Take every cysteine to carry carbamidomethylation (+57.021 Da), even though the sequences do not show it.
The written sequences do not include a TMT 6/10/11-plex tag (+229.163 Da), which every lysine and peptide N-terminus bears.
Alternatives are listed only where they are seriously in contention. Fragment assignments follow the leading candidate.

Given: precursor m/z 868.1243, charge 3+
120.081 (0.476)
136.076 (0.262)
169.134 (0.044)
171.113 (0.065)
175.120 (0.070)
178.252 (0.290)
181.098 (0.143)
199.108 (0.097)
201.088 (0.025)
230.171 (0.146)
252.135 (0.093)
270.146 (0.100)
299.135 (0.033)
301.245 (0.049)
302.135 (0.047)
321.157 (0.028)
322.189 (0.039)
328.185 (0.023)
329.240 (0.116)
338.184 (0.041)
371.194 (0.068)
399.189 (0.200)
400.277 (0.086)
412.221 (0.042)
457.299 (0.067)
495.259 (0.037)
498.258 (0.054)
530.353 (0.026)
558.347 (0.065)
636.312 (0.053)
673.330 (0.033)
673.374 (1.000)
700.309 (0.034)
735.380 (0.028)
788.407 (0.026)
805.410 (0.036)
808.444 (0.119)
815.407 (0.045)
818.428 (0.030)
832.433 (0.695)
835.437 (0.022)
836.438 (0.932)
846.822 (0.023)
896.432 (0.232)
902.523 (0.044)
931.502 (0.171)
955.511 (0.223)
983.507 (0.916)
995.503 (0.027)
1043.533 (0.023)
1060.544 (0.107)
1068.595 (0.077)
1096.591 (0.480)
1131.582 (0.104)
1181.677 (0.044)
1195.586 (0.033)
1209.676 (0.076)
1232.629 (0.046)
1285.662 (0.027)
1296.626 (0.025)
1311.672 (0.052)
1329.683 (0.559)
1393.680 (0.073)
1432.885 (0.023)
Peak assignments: 175.120 y1 +R | 338.184 y2 +Y | 700.309 y5 +TNM(ox) | 896.432 y7 +PV | 995.503 y8 +V | 498.258 y8++ | 1195.586 y10 +AE | 1296.626 y11 +T | 1393.680 y12 +P | 329.240 b1 +V | 400.277 b2 +A | 457.299 b3 +G | 558.347 b4 +T | 673.374 b5 +D | 836.438 b6 +Y | 983.507 b7 +F | 1096.591 b8 +L | 1209.676 b9 +I | 321.157 y2-NH3 | 636.312 y5-CH4SO | 735.380 y6-CH4SO | 832.433 y7-CH4SO | 931.502 y8-CH4SO | 1060.544 y9-CH4SO | 1131.582 y10-CH4SO | 1232.629 y11-CH4SO | 1329.683 y12-CH4SO | 818.428 b6-H2O | 301.245 a1 | 530.353 a4 | 808.444 a6 | 955.511 a7 | 1068.595 a8 | 1181.677 a9 | 171.113 internal PT-CO | 181.098 internal PT-H2O | 199.108 internal PT | 201.088 internal AE | 252.135 internal PTA-H2O | 270.146 internal PTA | 302.135 internal TAE | 399.189 internal PTAE | 412.221 internal PVTN | 120.081 immonium F | 136.076 immonium Y | 230.171 whole tag
Likeliest peptide: VAGTDYFLIPTAEVPVTNM(ox)YR
Posterior probability: 99%
Modifications: oxidation on M19; Monoisotopic mass: 2601.3352 Da; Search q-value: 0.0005; Protein: Serine--tRNA ligase (serS, B8FXX3); Order taken from the database: A12-E13, P15-V16, T17-M19

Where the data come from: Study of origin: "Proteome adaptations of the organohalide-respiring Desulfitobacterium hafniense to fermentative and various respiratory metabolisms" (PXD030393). Species: Desulfitobacterium hafniense DCB-2. Sample conditions: strain: DCB-2; material: cells; extract: OFF-Gel peptide fraction; fraction: 02. Proteins were cut into peptides with trypsin. Peptides were fragmented with HCD and the spectra were recorded on Orbitrap Fusion Lumos.